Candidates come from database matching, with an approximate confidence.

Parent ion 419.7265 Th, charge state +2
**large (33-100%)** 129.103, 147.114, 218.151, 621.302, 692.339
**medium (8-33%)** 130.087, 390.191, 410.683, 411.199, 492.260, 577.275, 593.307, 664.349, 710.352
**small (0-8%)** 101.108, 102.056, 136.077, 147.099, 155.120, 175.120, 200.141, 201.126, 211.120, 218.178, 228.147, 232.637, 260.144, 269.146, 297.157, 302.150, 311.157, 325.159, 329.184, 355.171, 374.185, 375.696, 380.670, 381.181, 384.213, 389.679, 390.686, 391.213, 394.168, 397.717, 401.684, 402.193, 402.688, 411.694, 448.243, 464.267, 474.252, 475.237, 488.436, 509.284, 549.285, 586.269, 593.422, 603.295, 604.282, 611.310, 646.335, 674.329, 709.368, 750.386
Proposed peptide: ARYTEAK [confident, 99%]
Modifications: none
Molecular formula: C36H59N11O12
Precursor mass error: +4.7 ppm
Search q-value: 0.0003
Source protein: Small ribosomal subunit protein uS4 (rpsD, A0A4P6HSP9)
Position in protein: 2-8
Observed mass: 837.438 Da
Residues whose order the peaks leave open: none
Fragment matches:
621.30	b5
218.15	y2
129.10	y1-H2O
692.34	b6
147.11	y1
130.09	y1-NH3
593.31	a5
664.35	a6
492.26	b4
211.12	b2-NH3
200.14	y2-H2O
228.15	b2
611.31	y5
102.06	immonium E
448.24	y4
474.25	b4-H2O
464.27	a4
603.30	b5-H2O
750.39	y6-NH3
375.70	y6-NH3 2+
201.13	y2-NH3
329.18	y3-H2O
101.11	immonium K
674.33	b6-H2O
302.15	b5-H2O 2+
391.21	b3
475.24	b4-NH3
604.28	b5-NH3
311.16	b5 2+
136.08	immonium Y
384.21	y6 2+
374.19	b3-NH3

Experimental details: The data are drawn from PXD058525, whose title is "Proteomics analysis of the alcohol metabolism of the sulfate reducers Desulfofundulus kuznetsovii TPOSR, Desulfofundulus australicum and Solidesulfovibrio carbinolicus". Enzyme used for proteolysis: trypsin. Fragment spectra were generated by HCD and measured on Orbitrap Exploris 480.